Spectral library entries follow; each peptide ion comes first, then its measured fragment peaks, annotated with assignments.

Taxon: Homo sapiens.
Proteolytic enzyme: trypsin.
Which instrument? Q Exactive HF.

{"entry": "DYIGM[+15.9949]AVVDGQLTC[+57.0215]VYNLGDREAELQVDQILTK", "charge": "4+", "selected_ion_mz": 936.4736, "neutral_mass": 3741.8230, "mz": [113.060, 120.082, 129.103, 136.076, 147.113, 242.152, 248.162, 251.104, 276.102, 279.099, 301.122, 361.246, 375.170, 518.261, 602.392, 667.275, 717.426, 766.348, 801.442, 816.494, 857.962, 865.415, 914.499, 944.556, 971.515, 1003.512, 1044.541, 1053.059, 1053.547, 1054.522, 1074.548, 1102.590, 1165.522, 1175.598, 1182.606, 1233.127, 1234.607, 1289.655, 1290.181, 1489.762], "intensity": [25.4, 16.6, 20.8, 38.9, 20.7, 16.4, 40.0, 71.8, 23.3, 67.0, 19.6, 39.2, 18.4, 16.6, 18.2, 31.4, 34.8, 46.3, 18.5, 40.9, 34.3, 28.6, 21.5, 22.9, 37.6, 29.5, 16.0, 64.7, 100.0, 21.4, 24.1, 32.2, 29.3, 27.2, 45.4, 51.5, 19.2, 29.4, 29.0, 17.6], "label": ["", "", "y1-H2O", "immonium Y", "y1", "QL internal", "y2", "a2", "GM[+15.9949]A internal", "b2", "", "y3", "LTC[+57.0215] internal", "", "y5", "b6", "y6", "b7", "", "y7", "y15^2", "b8", "y16^2", "y8", "y17^2", "", "y18-NH3^2", "y18^2", "", "", "", "y19^2", "b11", "", "y20^2", "y21^2", "", "y22^2", "", ""]}
Reliability: 90%